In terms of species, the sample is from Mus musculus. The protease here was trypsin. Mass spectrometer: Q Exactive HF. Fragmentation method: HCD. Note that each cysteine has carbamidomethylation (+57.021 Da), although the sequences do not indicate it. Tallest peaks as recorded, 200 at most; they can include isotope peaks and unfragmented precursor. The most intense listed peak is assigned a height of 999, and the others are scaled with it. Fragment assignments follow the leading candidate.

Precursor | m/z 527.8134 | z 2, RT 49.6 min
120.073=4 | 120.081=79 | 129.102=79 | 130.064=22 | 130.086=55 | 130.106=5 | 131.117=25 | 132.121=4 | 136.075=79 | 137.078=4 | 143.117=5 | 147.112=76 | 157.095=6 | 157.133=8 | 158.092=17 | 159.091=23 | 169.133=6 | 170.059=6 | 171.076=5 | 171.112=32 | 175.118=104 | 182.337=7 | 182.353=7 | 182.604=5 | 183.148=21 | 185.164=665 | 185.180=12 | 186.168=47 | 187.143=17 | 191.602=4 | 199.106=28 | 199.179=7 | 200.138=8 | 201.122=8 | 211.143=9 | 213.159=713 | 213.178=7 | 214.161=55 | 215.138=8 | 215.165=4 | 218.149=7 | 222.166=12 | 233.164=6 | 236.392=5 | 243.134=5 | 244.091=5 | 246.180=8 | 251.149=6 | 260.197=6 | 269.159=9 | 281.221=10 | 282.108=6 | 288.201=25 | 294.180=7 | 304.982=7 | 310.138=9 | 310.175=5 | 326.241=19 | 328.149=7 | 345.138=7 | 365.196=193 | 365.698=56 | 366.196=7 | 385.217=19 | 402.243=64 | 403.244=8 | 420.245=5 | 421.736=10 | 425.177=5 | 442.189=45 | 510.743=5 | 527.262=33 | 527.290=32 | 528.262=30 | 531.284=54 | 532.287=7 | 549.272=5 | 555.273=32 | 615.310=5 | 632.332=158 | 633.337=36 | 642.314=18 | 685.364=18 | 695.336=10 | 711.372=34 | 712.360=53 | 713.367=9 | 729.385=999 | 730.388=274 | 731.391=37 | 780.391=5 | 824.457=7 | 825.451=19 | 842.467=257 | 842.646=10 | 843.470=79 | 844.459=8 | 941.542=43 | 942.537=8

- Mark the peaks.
  175.118 [y1+]; 288.201 [y2+]; 402.243 [y3+]; 531.284 [y4+]; 632.332 [y5+]; 729.385 [y6+]; 365.196 [y6++]; 842.467 [y7+]; 421.736 [y7++]; 941.542 [y8+]; 213.159 [b2+]; 326.241 [b3+]; 158.092 [y1-NH3+]; 385.217 [y3-NH3+]; 615.310 [y5-NH3+]; 711.372 [y6-H2O+]; 712.360 [y6-NH3+]; 824.457 [y7-H2O+]; 185.164 [a2+]; 171.112 [internal PT-CO]; 183.148 [internal IP-CO]; 199.106 [internal PT]; 211.143 [internal IP]; 244.091 [internal EN]; 310.138 [internal PTE-H2O]; 328.149 [internal PTE]; 345.138 [internal TEN]; 442.189 [internal PTEN]; 555.273 [internal PTENI]; 186.168 [a2+ iso1]; 214.161 [b2+ iso1]; 215.165 [b2+ iso2]; 365.698 [y6++ iso1]; 403.244 [y3+ iso1]; 532.287 [y4+ iso1]; 633.337 [y5+ iso1]; 713.367 [y6-NH3+ iso1]; 730.388 [y6+ iso1]; 731.391 [y6+ iso2]; 843.470 [y7+ iso1]

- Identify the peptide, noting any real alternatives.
  IVIPTENIR
Estimated confidence: 0.99

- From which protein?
  DNA polymerase alpha catalytic subunit (Pola1, P33609), residues 725 to 733.

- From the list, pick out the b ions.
  b2 and b3.

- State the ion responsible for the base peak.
  m/z: 729.385 | Ion: y6+ | Description: the last 6 residues (PTENIR), charge 1+